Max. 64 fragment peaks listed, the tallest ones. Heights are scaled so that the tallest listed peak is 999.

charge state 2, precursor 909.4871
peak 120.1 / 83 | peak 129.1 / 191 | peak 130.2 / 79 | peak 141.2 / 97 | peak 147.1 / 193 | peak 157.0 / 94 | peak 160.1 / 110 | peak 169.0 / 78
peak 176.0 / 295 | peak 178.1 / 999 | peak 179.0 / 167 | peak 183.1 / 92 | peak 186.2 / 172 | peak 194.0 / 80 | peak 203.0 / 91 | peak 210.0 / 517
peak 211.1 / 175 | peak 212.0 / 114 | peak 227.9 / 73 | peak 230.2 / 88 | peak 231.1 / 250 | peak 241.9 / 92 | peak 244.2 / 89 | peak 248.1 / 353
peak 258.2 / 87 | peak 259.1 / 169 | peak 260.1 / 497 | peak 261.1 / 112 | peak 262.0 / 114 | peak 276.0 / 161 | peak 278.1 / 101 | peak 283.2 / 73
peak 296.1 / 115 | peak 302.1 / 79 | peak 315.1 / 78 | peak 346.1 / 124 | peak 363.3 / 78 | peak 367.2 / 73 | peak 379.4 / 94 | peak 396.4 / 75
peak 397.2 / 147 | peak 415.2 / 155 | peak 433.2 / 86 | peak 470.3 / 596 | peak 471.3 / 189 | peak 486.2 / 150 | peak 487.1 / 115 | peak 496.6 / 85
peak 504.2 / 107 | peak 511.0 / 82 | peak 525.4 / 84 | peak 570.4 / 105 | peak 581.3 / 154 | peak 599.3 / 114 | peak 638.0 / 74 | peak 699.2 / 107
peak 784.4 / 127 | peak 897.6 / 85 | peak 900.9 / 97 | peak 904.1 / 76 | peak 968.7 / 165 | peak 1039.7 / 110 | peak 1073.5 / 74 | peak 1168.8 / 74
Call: QFSSAEEAALK(cam)EPIIK [0.85]
Modifications: carbamidomethylation on K11
Calculated monoisotopic mass: 1816.9571 Da
Share of listed intensity explained: 39%
Bonds covered: 11 of 15
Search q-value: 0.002
Protein match: Methylcrotonoyl-CoA carboxylase beta chain, mitochondrial (Mccc2, Q5XIT9)
Protein positions: 496-511
Measured neutral mass: 1816.960 Da
Order not fixed by the main ion series: Q1-F2, S4-E6, P13-I14
Peaks accounted for: 120.1 is immonium F, 129.1 is y_1-H2O, 147.1 is y_1, 248.1 is a_2, 258.2 is b_2-H2O, 259.1 is b_2-NH3, 260.1 is y_2, 276.0 is b_2, 346.1 is b_3-NH3, 363.3 is b_3, 433.2 is b_4-NH3, 470.3 is y_4, 471.3 is y_4 13C, 504.2 is b_5-NH3, 581.3 is y_5-H2O, 599.3 is y_5, 784.4 is y_6, 897.6 is y_7, 904.1 is b_9-NH3, 968.7 is y_8, 1039.7 is y_9, 1168.8 is y_10

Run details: The biological source of the sample is Rattus norvegicus. Digestion was done with trypsin. Instrument: Orbitrap Fusion Lumos, HCD. Low-resolution MS/MS; allow 0.5 m/z on fragment masses.